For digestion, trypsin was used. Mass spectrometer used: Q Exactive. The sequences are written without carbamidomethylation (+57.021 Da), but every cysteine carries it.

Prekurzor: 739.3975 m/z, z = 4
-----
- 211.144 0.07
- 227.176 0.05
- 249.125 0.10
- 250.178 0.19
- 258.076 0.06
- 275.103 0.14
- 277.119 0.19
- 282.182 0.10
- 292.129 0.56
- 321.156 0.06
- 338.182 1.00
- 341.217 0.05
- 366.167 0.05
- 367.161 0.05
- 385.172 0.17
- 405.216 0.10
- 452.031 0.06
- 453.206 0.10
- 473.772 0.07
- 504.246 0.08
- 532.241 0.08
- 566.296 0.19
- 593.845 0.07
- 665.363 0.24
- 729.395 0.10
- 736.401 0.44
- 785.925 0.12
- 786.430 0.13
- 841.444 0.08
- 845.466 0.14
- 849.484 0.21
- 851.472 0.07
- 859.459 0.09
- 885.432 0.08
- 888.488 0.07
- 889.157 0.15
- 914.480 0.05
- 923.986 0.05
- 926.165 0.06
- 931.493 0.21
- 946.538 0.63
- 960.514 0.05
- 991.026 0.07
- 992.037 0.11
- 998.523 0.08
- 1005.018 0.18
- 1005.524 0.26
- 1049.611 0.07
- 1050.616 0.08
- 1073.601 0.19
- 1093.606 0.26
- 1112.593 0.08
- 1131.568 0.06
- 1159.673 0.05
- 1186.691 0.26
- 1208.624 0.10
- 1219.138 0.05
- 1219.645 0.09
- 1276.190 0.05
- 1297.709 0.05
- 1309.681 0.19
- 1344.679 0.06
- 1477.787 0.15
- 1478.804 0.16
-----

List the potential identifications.
1) YQIINVWRPIGHPATDFPLAVIDYR, probability 99%

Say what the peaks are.
211.144 is int PI, 227.176 is int II, 275.103 is b2-NH3+, 282.182 is int PLA, 292.129 is b2+, 321.156 is y2-NH3+, 338.182 is y2+, 341.217 is int IIN, 385.172 is int PATD, 405.216 is b3+, 453.206 is y3+, 473.772 is y8++, 532.241 is int PATDF, 566.296 is y4+, 665.363 is y5+, 736.401 is y6+, 849.484 is y7+, 888.488 is y23+++, 931.493 is b16++, 946.538 is y8+, 1005.018 is b17++, 1005.524 is b17++ iso1, 1073.601 is b8+, 1093.606 is y9+, 1112.593 is y19++, 1208.624 is y10+, 1219.138 is y21++, 1219.645 is y21++ iso1, 1309.681 is y11+, 1477.787 is p++